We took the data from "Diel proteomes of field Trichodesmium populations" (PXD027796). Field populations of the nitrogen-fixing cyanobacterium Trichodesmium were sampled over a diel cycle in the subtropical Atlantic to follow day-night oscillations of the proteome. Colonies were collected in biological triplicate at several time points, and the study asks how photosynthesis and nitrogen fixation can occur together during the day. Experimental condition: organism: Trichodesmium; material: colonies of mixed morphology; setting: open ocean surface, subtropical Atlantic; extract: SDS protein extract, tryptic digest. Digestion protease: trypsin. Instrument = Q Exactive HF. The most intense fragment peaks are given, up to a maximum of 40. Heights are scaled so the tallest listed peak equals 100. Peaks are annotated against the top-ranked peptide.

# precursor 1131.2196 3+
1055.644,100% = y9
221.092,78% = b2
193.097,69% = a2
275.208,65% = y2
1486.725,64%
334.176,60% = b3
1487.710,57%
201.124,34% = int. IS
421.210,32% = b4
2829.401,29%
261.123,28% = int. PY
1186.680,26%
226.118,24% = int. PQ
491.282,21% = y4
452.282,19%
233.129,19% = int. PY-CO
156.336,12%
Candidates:
#1 GYISPYFATDM(ox)ERMEASLEEPQILITDKK (confidence 30%)
#2 GYISPYFATDMERM(ox)EASLEEPQILITDKK (confidence 30%)
Measured neutral mass: 3390.637 Da